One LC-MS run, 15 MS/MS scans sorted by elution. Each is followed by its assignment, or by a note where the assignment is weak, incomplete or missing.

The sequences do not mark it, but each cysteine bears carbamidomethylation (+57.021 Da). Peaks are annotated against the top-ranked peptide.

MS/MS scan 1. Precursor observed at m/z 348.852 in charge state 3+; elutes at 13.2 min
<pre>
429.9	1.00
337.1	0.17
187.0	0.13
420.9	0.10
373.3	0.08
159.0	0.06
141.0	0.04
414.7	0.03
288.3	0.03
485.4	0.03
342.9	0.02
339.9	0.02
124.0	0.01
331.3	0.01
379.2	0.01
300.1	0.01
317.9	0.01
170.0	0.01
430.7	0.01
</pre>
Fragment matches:
- y2 +LR, 288.3
- y6++, 373.3
- y7++ +I, 429.9
- b2 +GE, 187.0
- y7-H2O++, 420.9
- y8-H2O++, 485.4
- a2, 159.0
- precursor-H2O+++, 342.9
What it could be:
* GEIRDGELR - 75%

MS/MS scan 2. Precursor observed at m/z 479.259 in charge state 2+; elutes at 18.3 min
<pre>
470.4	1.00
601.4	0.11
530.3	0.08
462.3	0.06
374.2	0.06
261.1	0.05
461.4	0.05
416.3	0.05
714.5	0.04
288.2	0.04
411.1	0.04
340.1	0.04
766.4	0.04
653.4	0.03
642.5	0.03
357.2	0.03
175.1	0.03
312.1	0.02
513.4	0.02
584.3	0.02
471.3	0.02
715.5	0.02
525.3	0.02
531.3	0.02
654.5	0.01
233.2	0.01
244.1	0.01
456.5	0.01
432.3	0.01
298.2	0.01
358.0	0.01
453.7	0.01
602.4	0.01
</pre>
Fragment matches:
- y1 +R, 175.1
- y2 +I, 288.2
- y3 +Q, 416.3
- y4 +N, 530.3
- y5 +A, 601.4
- y6 +I, 714.5
- b3 +QDI, 357.2
- y4-NH3, 513.4
- b3-NH3, 340.1
- b4-NH3, 411.1
- b6-NH3, 653.4
- b7-NH3, 766.4
- precursor-H2O++, 470.4
- y4 isotope, 531.3
- y5 isotope, 602.4
- b6-NH3 isotope, 654.5
- y6 isotope, 715.5
What it could be:
* QDIANQIR - 99%
Intensity explained: 79% | Bond coverage: 6 of 7

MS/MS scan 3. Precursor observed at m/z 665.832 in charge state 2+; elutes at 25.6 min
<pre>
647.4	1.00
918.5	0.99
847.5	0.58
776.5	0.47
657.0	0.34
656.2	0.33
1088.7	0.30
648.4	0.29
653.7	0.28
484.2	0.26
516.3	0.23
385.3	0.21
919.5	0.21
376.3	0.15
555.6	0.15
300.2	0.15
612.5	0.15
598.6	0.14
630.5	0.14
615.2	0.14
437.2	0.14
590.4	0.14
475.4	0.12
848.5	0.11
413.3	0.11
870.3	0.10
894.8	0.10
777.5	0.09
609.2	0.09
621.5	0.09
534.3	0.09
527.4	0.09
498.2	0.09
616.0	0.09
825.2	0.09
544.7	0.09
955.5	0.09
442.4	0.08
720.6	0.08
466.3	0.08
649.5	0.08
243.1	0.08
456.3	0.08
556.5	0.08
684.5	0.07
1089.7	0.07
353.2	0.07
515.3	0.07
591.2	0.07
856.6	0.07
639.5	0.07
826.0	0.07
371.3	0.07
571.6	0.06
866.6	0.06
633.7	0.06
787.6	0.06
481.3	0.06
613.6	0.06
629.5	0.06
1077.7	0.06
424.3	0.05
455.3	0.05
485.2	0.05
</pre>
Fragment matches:
- y4, 376.3
- y5 +V, 475.4
- y6 +D, 590.4
- y7 +G, 647.4
- y8 +E, 776.5
- y9 +A, 847.5
- y9++, 424.3
- y10 +A, 918.5
- y11++ +I, 516.3
- y12 +G, 1088.7
- b2 +IQ[Deamidated], 243.1
- b3 +G, 300.2
- b4 +I, 413.3
- b7 +AAE, 684.5
- b9 +GD, 856.6
- b10 +V, 955.5
- y7-H2O, 629.5
- b5-H2O, 466.3
- a4, 385.3
- a5, 456.3
- a6, 527.4
- precursor-H2O++, 657.0
- y6 isotope, 591.2
- y7 isotope, 648.4
- y8 isotope, 777.5
- y9 isotope, 848.5
- y10 isotope, 919.5
- y12 isotope, 1089.7
What it could be:
* IQ[Deamidated]GIAAEGDVGSGR - 98%
Intensity explained: 63% | Bond coverage: 9 of 13

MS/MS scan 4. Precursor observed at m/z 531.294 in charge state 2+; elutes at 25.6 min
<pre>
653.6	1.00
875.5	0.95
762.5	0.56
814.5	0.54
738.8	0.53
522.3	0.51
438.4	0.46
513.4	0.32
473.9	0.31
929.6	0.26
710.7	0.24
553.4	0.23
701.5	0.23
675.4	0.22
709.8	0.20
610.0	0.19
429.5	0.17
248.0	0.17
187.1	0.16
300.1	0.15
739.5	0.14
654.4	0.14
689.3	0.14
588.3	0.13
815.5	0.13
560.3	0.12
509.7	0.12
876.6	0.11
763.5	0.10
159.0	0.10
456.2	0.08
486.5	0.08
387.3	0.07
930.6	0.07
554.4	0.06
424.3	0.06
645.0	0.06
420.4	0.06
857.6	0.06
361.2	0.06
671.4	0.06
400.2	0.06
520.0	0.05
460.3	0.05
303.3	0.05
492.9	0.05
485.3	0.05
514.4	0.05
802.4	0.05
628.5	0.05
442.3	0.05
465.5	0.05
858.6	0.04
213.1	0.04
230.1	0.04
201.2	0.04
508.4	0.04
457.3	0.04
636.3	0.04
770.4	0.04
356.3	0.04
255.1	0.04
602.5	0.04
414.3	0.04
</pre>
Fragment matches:
- y2 +DN, 248.0
- y3 +I, 361.2
- y4 +V, 460.3
- y5 +K, 588.3
- y6 +S, 675.4
- y7 +S, 762.5
- y8 +L, 875.5
- y8++, 438.4
- b2 +SV, 187.1
- b3 +L, 300.1
- b4 +S, 387.3
- b6 +SK, 602.5
- b7 +V, 701.5
- b8 +I, 814.5
- b9 +D, 929.6
- y2-H2O, 230.1
- y4-H2O, 442.3
- y8-H2O, 857.6
- b5-H2O, 456.2
- a2, 159.0
- precursor-H2O++, 522.3
- y7 isotope, 763.5
- b8 isotope, 815.5
- y8 isotope, 876.6
- b9 isotope, 930.6
What it could be:
* SVLSSKVIDN - 99%
Intensity explained: 51% | Bond coverage: 8 of 9

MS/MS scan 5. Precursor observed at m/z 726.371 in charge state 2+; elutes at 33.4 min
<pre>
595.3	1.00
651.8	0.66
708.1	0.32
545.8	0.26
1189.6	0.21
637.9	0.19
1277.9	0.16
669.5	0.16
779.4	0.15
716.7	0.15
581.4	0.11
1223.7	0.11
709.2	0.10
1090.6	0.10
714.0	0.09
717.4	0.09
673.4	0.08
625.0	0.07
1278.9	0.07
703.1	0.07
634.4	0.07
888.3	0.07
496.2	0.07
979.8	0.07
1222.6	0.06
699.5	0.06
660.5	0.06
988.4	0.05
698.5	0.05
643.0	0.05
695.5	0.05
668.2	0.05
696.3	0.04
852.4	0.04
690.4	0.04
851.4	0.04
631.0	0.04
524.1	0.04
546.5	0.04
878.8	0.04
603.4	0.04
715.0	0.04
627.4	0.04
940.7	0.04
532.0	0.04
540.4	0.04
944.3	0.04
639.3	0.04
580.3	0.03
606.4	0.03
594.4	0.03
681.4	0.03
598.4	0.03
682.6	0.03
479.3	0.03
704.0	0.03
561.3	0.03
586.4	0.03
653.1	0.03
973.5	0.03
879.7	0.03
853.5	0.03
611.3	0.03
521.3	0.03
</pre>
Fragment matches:
- y6, 673.4
- b4, 479.3
- b6 +YH, 779.4
- b9 +PDV, 1090.6
- b9++, 545.8
- b10 +V, 1189.6
- b10++, 595.3
- b11++ +I, 651.8
What it could be:
* IVEHYHPDVVIM - 99%
Intensity explained: 41% | Bond coverage: 5 of 11

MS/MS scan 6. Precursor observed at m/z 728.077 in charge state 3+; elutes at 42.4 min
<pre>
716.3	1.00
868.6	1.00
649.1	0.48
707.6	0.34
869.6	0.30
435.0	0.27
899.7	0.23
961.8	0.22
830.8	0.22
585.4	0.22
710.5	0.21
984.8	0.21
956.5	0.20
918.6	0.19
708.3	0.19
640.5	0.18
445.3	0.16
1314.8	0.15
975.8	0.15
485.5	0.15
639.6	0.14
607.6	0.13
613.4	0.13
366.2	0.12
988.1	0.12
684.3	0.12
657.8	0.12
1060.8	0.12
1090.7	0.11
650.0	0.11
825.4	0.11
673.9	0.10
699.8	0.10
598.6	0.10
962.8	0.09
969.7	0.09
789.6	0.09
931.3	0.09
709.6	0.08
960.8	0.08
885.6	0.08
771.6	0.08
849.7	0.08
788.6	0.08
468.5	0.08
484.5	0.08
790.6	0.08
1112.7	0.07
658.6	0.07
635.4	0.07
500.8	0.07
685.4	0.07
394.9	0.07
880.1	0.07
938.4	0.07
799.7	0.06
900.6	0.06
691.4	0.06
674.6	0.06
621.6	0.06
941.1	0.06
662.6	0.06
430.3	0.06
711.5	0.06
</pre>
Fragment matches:
- y4, 484.5
- y5 +T, 585.4
- y6 +V, 684.3
- y7 +S, 771.6
- y8 +P, 868.6
- y8++, 435.0
- y9 +T, 969.7
- y9++, 485.5
- y13++, 699.8
- y17++, 941.1
- b10, 1112.7
- b11++ +T, 607.6
- b12 +T, 1314.8
- b12++, 657.8
- b15++ +PSV, 799.7
- b17++ +TV, 899.7
- b18++ +I, 956.5
- b11-H2O++, 598.6
- b12-H2O++, 649.1
- y6 isotope, 685.4
- y8 isotope, 869.6
What it could be:
* STLLNQKVDITTPSVTVIPR - 90%
Intensity explained: 41% | Bond coverage: 11 of 19

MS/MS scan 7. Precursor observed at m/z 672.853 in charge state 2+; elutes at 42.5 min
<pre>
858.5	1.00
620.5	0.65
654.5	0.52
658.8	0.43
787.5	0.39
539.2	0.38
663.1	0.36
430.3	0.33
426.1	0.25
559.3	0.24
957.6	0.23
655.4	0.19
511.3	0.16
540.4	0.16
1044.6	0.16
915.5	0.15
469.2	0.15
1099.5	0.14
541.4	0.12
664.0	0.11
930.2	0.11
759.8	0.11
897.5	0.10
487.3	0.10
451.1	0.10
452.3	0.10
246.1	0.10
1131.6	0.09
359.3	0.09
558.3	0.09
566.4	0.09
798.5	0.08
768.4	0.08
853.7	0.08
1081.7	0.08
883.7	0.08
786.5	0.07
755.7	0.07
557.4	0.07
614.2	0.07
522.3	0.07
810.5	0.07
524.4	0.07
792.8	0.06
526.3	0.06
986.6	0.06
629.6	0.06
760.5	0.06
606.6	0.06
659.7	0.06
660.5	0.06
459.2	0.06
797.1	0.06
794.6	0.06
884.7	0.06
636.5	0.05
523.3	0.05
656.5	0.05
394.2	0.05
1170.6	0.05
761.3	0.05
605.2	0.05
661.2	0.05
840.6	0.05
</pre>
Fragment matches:
- y2 +AR, 246.1
- y3 +L, 359.3
- y4 +A, 430.3
- y5 +E, 559.3
- y7 +DL, 787.5
- y8 +A, 858.5
- y9 +V, 957.6
- y10 +S, 1044.6
- y11 +S, 1131.6
- y11++, 566.4
- b6, 487.3
- b7 +A, 558.3
- b9 +DL, 786.5
- b10 +E, 915.5
- b11 +A, 986.6
- b12 +L, 1099.5
- b13 +A, 1170.6
- y8-H2O, 840.6
- y11-H2O++, 557.4
- b6-H2O, 469.2
- b9-H2O, 768.4
- b10-H2O, 897.5
- b12-H2O, 1081.7
- a6, 459.2
What it could be:
* GGVSSVADLEALAR - 99%
Intensity explained: 43% | Bond coverage: 10 of 13

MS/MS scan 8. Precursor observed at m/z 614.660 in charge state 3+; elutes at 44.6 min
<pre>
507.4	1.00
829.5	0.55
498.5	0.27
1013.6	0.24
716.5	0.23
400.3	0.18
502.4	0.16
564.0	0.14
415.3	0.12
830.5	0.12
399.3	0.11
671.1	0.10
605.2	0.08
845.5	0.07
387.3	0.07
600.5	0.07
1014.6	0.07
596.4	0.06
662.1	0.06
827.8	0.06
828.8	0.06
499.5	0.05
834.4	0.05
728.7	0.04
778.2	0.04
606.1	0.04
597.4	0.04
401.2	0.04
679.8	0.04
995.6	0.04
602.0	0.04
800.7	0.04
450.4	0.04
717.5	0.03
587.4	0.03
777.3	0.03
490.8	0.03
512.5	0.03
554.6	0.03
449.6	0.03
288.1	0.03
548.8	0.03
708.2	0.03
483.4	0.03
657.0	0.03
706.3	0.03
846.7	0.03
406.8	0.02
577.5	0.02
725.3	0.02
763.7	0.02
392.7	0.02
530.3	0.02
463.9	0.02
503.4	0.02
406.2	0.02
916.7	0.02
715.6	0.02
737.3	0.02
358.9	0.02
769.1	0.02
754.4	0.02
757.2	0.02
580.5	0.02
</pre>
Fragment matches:
- y3 +VIR, 387.3
- y4 +D, 502.4
- y6 +TL, 716.5
- y7 +E, 845.5
- y8 +A, 916.7
- y9 +P, 1013.6
- y9++, 507.4
- y11++ +WL, 657.0
- y14++ +TGE, 800.7
- b5, 530.3
- b7 +WL, 829.5
- b7++, 415.3
- b8++ +P, 463.9
- b12++, 671.1
- y9-H2O++, 498.5
- b10++ or y10++, 564.0
- y4 isotope, 503.4
- y6 isotope, 717.5
- b7 isotope, 830.5
- y7 isotope, 846.7
- y9 isotope, 1014.6
What it could be:
* NKTGEWLPAETLDVIR - 99%
Intensity explained: 66% | Bond coverage: 8 of 15

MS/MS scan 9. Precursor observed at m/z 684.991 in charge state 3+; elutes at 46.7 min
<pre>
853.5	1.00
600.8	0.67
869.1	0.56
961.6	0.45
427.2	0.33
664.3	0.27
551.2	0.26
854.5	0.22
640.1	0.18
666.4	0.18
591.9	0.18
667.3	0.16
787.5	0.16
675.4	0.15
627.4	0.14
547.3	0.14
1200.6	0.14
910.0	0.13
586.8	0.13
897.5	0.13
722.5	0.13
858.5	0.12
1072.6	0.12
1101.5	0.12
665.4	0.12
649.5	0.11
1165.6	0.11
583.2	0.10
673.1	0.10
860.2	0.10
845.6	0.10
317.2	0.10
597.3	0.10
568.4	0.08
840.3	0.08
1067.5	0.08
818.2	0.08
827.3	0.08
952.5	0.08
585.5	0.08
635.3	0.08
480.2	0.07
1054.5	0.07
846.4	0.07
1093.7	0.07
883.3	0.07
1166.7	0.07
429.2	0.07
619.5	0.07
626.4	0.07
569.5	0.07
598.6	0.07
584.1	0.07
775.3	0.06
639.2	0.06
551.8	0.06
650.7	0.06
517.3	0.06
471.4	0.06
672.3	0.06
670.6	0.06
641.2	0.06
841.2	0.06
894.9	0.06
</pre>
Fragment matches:
- y3 +GKL, 317.2
- y5 +FY, 627.4
- y7 +PE, 853.5
- y7++, 427.2
- y9 +DV, 1067.5
- y11++ +GA, 598.6
- b6, 672.3
- b7 +W, 858.5
- b10 +GAD, 1101.5
- b10++, 551.2
- b11 +V, 1200.6
- b11++, 600.8
- b12++ +P, 649.5
- b14++ +EF, 787.5
- b15++ +Y, 869.1
- b17++ +GK, 961.6
- b5-NH3, 568.4
- b11-H2O++, 591.9
- b15-H2O++, 860.2
- b8-H2O or b16++, 897.5
- y7 isotope, 854.5
What it could be:
* KPEDDSWGADVPEFYGKL - 99%
Intensity explained: 55% | Bond coverage: 10 of 17

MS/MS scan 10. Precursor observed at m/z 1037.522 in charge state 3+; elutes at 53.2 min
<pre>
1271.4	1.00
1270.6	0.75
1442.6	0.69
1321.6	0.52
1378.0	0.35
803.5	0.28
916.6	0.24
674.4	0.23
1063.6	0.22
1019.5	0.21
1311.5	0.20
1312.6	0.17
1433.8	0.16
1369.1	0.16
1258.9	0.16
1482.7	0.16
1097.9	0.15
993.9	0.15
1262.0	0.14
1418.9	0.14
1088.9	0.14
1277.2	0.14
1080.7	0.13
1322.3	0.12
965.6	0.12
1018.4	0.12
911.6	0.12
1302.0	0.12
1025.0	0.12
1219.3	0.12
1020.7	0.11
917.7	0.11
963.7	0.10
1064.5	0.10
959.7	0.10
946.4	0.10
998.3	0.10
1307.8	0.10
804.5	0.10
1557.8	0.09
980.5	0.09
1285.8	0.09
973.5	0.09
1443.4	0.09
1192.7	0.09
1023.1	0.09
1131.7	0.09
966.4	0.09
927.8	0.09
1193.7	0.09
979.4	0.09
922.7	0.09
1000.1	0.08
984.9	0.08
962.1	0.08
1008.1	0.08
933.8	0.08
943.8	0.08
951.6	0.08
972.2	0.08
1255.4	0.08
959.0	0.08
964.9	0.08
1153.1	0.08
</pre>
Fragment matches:
- y6, 674.4
- y7 +E, 803.5
- y8 +L, 916.6
- y9 +F, 1063.6
- y10 +E, 1192.7
- y11 +D, 1307.8
- y13 +SY, 1557.8
- y16++ +KQ[Deamidated]M, 973.5
- y18++ +VD, 1080.7
- y22++, 1271.4
- y23++ +T, 1321.6
- y24++ +I, 1378.0
- y25++ +E, 1442.6
- y26+++ +I, 1000.1
- b9, 951.6
- b21++, 1219.3
- b25++, 1418.9
- b26++ +Q, 1482.7
- b24++ or y24-H2O++, 1369.1
- y7 isotope, 804.5
- y8 isotope, 917.7
- y9 isotope, 1064.5
- y10 isotope, 1193.7
What it could be:
* IIEITPNGIVDKQ[Deamidated]MSYDEFLENADVQK - 80%

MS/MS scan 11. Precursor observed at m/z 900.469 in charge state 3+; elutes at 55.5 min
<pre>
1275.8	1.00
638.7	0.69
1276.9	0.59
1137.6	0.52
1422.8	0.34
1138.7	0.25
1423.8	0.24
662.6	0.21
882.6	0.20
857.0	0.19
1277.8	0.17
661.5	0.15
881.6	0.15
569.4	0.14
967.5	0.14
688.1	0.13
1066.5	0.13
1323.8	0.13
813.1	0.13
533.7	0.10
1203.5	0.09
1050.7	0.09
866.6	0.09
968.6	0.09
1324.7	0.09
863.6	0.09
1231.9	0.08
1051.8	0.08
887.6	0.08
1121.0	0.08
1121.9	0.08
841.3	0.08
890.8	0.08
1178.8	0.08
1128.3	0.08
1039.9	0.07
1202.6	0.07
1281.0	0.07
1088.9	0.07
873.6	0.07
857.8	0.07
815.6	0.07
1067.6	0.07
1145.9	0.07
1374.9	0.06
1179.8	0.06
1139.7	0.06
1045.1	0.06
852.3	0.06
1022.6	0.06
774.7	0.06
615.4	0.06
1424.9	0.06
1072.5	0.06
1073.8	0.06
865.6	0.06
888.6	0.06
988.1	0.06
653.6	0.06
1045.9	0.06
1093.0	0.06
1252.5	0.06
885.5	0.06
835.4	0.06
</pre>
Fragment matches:
- y6, 661.5
- y7 +I, 774.7
- y9 +FE, 1050.7
- y11 +GA, 1178.8
- y12 +P, 1275.8
- y12++, 638.7
- y13 +V, 1374.9
- y13++, 688.1
- y22++, 1202.6
- y23++ +V, 1252.5
- y24++ +G, 1281.0
- b9, 967.5
- b10 +V, 1066.5
- b10++, 533.7
- b11 +A, 1137.6
- b11++, 569.4
- b12 +W, 1323.8
- b12++, 662.6
- b13 +V, 1422.8
- b16-H2O++, 815.6
- b9 isotope, 968.6
- b11 isotope, 1138.7
- y11 isotope, 1179.8
- y12 isotope, 1276.9
- b12 isotope, 1324.7
- b13 isotope, 1423.8
What it could be:
* HGVDTNDIDVAWVPGAFEIPFAAKK at M+2 - 98%
Intensity explained: 64% | Bond coverage: 12 of 24

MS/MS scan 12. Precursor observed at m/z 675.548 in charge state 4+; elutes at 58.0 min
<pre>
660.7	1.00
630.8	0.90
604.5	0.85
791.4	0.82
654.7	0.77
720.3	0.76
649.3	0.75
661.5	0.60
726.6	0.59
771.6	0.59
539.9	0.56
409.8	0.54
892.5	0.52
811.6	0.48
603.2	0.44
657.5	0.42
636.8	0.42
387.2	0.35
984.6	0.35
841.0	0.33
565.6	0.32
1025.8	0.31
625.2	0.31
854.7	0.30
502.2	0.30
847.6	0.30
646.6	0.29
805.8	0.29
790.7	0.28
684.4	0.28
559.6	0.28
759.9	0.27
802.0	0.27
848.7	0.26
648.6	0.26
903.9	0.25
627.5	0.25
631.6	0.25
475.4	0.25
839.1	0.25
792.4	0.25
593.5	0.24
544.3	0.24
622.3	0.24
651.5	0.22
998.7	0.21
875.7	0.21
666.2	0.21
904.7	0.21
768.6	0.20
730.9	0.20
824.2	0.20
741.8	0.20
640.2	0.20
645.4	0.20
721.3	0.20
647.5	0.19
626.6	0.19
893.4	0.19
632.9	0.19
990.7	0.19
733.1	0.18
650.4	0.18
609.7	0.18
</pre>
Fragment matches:
- y3 +AHC, 387.2
- y4 +D, 502.2
- y5 +F, 649.3
- y6 +A, 720.3
- y7 +A, 791.4
- y8 +T, 892.5
- y15++, 875.7
- y17++ +DM, 998.7
- y22+++, 854.7
- b7++, 409.8
- b8++ +M, 475.4
- b9++ +E, 539.9
- b10++ +E, 604.5
- b12++ +IM, 726.6
- b13++ +K, 790.7
- b14++ +N, 847.6
- b14+++, 565.6
- b18++, 1025.8
- b20+++ +FD, 771.6
- b22+++ +AH, 841.0
- b17+++ or b11++, 660.7
- y5 isotope, 650.4
- y6 isotope, 721.3
- y7 isotope, 792.4
- y8 isotope, 893.4
What it could be:
* HEIEGHDMEEIMKNLTAAFDAHC at M+1 - 80%
* HEIEGHDMEEIMKN[Deamidated]LTAAFDAHC - 10%
A deamidated peptide is hard to tell from a heavier isotope of the unmodified one.

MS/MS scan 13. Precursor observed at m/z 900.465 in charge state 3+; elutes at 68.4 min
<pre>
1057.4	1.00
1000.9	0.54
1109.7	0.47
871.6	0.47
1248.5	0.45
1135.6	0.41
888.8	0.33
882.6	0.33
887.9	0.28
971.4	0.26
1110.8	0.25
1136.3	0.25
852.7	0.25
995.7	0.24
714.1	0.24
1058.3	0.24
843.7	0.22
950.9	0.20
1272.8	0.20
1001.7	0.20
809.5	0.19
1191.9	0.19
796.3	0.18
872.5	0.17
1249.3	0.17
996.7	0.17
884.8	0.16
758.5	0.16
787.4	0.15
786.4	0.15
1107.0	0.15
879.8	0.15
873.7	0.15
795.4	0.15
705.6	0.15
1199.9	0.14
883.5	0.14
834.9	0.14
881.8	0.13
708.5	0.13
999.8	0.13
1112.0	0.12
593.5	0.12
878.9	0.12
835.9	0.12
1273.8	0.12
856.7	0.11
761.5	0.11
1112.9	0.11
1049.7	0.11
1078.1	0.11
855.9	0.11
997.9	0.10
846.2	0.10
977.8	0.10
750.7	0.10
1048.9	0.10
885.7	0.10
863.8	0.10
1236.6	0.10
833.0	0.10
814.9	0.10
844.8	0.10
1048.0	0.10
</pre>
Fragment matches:
- y5, 593.5
- y6 +D, 708.5
- y7 +T, 809.5
- y9 +VS, 995.7
- y10 +N, 1109.7
- y11 +Y, 1272.8
- y13++ +NL, 750.7
- y17++, 971.4
- b7, 758.5
- b8 +L, 871.6
- b13++, 714.1
- b15++ +YN, 852.7
- b21++, 1191.9
- b22++ +L, 1248.5
- b8 isotope, 872.5
- y9 isotope, 996.7
- y10 isotope, 1110.8
- y11 isotope, 1273.8
What it could be:
* DPDTDTLLKLSNLYNVSTDYLLGK at M+1 - 75%
* DPDTDTLLKLSNLYN[Deamidated]VSTDYLLGK - 15%
* DPDTDTLLKLSN[Deamidated]LYNVSTDYLLGK - 10%
A deamidated peptide is hard to tell from a heavier isotope of the unmodified one.

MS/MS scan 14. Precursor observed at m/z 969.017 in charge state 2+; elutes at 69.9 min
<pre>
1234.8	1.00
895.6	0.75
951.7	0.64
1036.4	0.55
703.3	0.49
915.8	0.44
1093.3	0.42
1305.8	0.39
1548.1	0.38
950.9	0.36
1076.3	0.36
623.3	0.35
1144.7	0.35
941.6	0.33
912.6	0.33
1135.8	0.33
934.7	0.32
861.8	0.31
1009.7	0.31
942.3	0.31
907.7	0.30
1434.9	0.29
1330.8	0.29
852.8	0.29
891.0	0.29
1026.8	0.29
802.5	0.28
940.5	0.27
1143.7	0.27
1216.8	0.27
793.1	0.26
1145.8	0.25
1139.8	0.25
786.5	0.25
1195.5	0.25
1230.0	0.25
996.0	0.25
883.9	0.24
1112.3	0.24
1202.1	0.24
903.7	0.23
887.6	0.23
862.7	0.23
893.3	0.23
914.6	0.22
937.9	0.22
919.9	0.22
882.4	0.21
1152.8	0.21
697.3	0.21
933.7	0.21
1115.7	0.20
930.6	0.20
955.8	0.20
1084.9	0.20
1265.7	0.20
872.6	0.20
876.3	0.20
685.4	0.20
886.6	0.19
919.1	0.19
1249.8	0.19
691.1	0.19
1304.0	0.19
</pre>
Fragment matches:
- y6, 703.3
- y7 +V, 802.5
- y8 +L, 915.8
- b9, 907.7
- b11 +DL, 1135.8
- b12 +V, 1234.8
- b13 +A, 1305.8
- b14 +E, 1434.9
- b15 +L, 1548.1
- y6-H2O, 685.4
- b12-H2O, 1216.8
What it could be:
* VPTPNVSLVDLVAELNQE - 60%

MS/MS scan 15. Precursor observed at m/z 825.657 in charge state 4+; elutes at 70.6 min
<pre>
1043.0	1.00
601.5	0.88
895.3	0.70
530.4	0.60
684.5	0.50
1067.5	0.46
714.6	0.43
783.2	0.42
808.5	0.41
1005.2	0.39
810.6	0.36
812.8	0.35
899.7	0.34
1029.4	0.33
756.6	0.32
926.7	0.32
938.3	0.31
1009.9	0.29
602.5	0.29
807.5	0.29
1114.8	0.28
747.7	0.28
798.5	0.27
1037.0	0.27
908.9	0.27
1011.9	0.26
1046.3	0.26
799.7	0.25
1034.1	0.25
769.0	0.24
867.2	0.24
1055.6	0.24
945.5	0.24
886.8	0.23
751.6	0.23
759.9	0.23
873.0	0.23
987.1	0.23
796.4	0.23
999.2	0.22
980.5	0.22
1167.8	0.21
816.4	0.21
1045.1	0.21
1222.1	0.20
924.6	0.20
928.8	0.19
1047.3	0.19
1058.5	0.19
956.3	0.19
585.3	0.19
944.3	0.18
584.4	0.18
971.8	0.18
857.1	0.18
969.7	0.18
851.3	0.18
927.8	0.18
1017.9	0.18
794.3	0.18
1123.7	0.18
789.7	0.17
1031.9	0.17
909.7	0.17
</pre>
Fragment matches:
- y4, 530.4
- y5 +A, 601.5
- y6 +I, 714.6
- y16++, 895.3
- y17++ +T, 945.5
- y18++ +Q, 1009.9
- y19++ +D, 1067.5
- y20++ +L, 1123.7
- b5, 585.3
- b6 +V, 684.5
- b7 +N, 798.5
- b8 +Q, 926.7
- b10 +QL, 1167.8
- b16++, 899.7
- b17++ +L, 956.3
- b14-H2O++, 783.2
- b20++ or y20-H2O++, 1114.8
- y5 isotope, 602.5
- b8 isotope, 927.8
What it could be:
* DLLQDVNQQLDQTANTLESTDQDIANQIR - 90%
Intensity explained: 38% | Bond coverage: 14 of 28

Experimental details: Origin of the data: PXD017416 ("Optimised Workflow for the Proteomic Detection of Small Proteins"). This sample is of Bacillus subtilis subsp. subtilis str. 168 origin. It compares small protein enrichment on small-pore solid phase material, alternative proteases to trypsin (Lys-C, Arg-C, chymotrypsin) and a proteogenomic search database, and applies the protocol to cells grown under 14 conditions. Sample details: strain: 168 trp+; material: cells (intracellular proteins); extract: Arg-C digest; method: LTQ Orbitrap Elite, CID. The proteins were cleaved with trypsin. Fragmentation = CID. The fragment scans are low resolution (about ±0.5 m/z).